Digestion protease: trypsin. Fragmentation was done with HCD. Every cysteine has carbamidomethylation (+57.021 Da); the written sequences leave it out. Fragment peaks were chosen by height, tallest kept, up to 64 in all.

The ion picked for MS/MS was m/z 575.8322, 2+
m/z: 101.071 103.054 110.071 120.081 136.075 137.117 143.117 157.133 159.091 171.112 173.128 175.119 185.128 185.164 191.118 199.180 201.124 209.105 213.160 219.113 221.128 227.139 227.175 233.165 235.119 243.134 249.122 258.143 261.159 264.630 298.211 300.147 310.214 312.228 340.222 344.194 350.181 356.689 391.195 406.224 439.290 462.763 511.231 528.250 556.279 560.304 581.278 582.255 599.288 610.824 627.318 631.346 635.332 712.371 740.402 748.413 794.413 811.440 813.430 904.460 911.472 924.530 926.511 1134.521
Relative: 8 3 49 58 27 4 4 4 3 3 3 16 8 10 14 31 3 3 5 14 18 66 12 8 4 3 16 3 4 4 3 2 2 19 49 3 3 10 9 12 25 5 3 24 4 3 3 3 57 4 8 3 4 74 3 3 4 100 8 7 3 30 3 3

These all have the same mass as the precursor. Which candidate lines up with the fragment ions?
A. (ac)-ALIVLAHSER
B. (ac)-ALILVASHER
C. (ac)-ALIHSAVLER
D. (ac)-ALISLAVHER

Which one? A, (ac)-ALIVLAHSER. b and y ions matched: 14 for A, 10 for B, 7 for C and 7 for D.

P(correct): 99%
Peak identities: 811.440 y7, 712.371 y6, 227.139 b2, 599.288 y5, 340.222 b3, 110.071 Imm-H, 199.180 internal LI-CO, 924.530 y8, 439.290 b4, 528.250 y4, 312.228 a3, 175.119 y1, 227.175 internal LI, 406.224 y7^2+, 185.164 internal IV-CO, 356.689 y6^2+, 391.195 y3, 185.128 internal LA, 462.763 y8^2+, 213.160 internal IV, 794.413 y7-NH3, 157.133 internal LA-CO, 209.105 internal AH, 581.278 y5-H2O, 300.147 y5^2+